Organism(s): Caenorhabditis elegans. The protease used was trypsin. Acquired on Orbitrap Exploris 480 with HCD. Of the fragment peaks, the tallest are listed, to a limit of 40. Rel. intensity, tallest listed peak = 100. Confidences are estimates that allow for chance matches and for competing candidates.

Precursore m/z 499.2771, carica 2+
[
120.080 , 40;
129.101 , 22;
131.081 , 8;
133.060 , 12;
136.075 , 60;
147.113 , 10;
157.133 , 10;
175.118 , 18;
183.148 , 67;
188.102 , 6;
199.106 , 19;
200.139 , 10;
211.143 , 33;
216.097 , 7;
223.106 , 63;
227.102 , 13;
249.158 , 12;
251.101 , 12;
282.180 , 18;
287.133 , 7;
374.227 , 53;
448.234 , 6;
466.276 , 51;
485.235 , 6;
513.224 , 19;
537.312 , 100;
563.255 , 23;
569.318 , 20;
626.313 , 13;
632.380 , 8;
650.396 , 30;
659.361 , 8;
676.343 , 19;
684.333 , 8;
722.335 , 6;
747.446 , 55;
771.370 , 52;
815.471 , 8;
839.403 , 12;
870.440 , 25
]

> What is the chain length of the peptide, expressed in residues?
Number of residues: 9.

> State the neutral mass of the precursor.
By the relation M = (m/z − 1.00728) × 2, M is 996.540 Da.

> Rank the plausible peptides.
SYPIAPPRP (98%)

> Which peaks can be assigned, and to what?
y4	466.276
y5	537.312
y6	650.396
y7	747.446
y7(2+)	374.227
b2	251.101
a2	223.106
internal PI-CO	183.148
internal PI	211.143
internal PIA	282.180
internal PIAPPR	632.380
imm Y	136.075

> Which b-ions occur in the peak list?
b2.

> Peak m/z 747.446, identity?
m/z 747.446 is identified as y7, representing the last 7 residues (PIAPPRP), charge 1+.

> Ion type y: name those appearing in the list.
y4, y5, y6 and y7.